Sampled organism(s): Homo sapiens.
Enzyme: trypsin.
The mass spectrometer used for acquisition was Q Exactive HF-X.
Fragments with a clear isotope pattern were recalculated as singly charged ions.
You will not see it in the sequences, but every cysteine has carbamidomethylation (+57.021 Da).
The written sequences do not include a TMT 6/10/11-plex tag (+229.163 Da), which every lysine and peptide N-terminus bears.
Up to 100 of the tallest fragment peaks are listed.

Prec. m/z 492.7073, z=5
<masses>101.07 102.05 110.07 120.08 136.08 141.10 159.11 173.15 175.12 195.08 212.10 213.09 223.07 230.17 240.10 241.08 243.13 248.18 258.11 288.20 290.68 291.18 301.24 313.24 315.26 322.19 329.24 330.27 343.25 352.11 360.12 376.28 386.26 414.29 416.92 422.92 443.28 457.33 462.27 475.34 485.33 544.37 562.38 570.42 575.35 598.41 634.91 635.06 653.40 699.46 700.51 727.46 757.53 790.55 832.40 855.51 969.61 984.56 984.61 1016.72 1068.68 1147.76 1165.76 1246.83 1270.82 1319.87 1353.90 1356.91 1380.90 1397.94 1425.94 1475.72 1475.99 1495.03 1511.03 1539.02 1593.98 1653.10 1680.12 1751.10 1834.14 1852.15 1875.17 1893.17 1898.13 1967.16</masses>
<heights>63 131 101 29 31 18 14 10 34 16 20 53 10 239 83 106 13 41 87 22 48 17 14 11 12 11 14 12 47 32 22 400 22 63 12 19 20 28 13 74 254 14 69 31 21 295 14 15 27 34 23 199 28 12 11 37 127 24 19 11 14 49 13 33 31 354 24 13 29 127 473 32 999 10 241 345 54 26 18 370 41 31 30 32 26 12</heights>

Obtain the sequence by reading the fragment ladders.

The 5+ precursor ion, m/z 492.7073, has neutral mass 2458.500 Da.

y-ion ladder, read starting at the C-terminus, from H2O plus a proton (19.018):
y1 376.28: +357.26 = K(+229.16)
y2 475.34: +99.06 = V
y3 562.38: +87.04 = S
The gap from the last y ion to the whole peptide (MH+) is 1897.13, which corresponds to an unresolved gap

b ions, from the N-terminus, starting at a proton (1.007):
b1 343.25: +342.24 = L/I with the terminal +229.16
b2 700.51: +357.26 = K(+229.16)
b3 757.53: +57.02 = G
b5 969.61: +212.08 = a gap that fits D + P (order open)
b6 1068.68: +99.07 = V
b7 1425.94: +357.26 = K(+229.16)
b8 1539.02: +113.08 = L/I
b10 1751.10: +212.08 = a gap that fits D + P (order open)
b11 1898.13: +147.03 = M(+15.99)
Taking water and the last b ion from MH+ leaves 543.37 = an unresolved gap

The steps fix LKG<212.08>VKL<212.08>M[Oxidation]SVK, where a mass stands for residues that they leave open. Each L may be isoleucine.

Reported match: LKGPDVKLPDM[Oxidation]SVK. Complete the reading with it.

212.08 Da is PD, whose residues add up to 212.080.
212.08 Da is PD, whose residues add up to 212.080.
The whole peptide comes to 2458.500 Da, against 2458.500 measured.

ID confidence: very high, 99%
Fragment ions: 230.17: cleaved tag | 315.26: a1 | 343.25: b1 | 360.12: int. PDM[Oxidation] | 376.28: y1 | 457.33: y2-H2O | 475.34: y2 | 544.37: y3-H2O | 562.38: y3 | 570.42: int. VKL | 700.51: b2 | 757.53: b3 | 969.61: b5 | 1068.68: b6 | 1397.94: a7 | 1425.94: b7 | 1511.03: a8 | 1539.02: b8 | 1751.10: b10 | 1834.14: b11-CH4SO | 1898.13: b11 | 1967.16: b12-H2O